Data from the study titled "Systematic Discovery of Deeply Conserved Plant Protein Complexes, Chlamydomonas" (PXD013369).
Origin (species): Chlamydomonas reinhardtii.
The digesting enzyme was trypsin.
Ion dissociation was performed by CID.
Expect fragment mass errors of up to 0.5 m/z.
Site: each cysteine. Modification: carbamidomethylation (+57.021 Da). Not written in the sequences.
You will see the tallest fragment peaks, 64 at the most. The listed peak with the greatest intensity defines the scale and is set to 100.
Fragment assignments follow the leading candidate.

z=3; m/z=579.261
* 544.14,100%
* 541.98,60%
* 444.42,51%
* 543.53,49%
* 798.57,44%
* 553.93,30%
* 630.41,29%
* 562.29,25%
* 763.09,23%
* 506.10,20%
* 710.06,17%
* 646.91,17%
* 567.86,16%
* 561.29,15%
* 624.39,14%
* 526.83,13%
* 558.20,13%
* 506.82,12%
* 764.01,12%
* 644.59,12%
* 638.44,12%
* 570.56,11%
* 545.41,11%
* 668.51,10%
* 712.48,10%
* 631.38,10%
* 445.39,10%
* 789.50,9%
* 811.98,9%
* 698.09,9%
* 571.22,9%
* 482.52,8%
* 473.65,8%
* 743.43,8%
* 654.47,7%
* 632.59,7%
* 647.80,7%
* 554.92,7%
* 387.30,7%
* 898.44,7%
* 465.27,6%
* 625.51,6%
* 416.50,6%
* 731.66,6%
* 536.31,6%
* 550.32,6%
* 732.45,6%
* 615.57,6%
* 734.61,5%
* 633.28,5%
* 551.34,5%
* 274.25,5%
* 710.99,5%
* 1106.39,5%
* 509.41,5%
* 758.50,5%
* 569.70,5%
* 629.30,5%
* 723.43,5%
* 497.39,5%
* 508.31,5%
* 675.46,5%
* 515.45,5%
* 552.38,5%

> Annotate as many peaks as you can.
y2: 274.25
y3: 387.30
y4: 444.42
y4+i: 445.39
b8^2: 473.65
b9^2: 553.93
a5: 558.20
y10-H2O^2: 624.39
y5: 630.41
y5+i: 631.38
y10^2: 633.28
b10^2: 646.91
b11^2: 675.46
b9: 1106.39

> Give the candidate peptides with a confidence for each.
SFHVDMDNCWGIVR - confident, 99%

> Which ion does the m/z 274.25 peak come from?
m/z 274.25 = y2; the last 2 residues (VR), charge 1+.

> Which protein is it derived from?
Eukaryotic translation initiation factor 3 subunit 7 (CHLRE_05g242300v5, A0A2K3DSI2), residues 469 to 482.